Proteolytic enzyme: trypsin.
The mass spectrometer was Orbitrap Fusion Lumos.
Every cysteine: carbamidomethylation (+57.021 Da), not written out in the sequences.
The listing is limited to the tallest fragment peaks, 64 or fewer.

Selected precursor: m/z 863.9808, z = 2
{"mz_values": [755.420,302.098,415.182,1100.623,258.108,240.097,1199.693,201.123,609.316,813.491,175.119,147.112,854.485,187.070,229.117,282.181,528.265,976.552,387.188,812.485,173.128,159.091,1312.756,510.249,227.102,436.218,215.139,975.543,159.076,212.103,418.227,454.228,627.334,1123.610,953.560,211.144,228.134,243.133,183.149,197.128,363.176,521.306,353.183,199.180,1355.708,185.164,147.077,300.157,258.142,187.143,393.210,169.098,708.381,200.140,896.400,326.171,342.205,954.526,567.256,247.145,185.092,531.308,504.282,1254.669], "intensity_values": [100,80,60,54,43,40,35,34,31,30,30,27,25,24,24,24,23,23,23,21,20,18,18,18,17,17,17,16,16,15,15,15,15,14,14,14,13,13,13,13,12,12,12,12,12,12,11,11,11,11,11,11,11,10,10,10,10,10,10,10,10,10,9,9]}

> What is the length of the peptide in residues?
Number of residues: 15.

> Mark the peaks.
147.112 y1, 159.076 a2, 187.070 b2, 197.128 int. VP, 201.123 int. DI-CO, 229.117 int. DI, 247.145 int. VF, 300.157 int. ADI, 302.098 b3, 363.176 int. PHQ, 387.188 a4, 415.182 b4, 504.282 y4-NH3, 510.249 b5-H2O, 521.306 y4, 528.265 b5, 609.316 b6-H2O, 627.334 b6, 755.420 y6, 854.485 y7, 953.560 y8, 954.526 b9-H2O, 1100.623 y9, 1199.693 y10

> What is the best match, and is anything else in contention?
  DADILVFVVPHQFVK	secure

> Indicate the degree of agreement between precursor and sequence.
That is an error of +1.0 ppm, since the calculated m/z is 863.9800.

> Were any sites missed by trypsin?
Zero missed sites.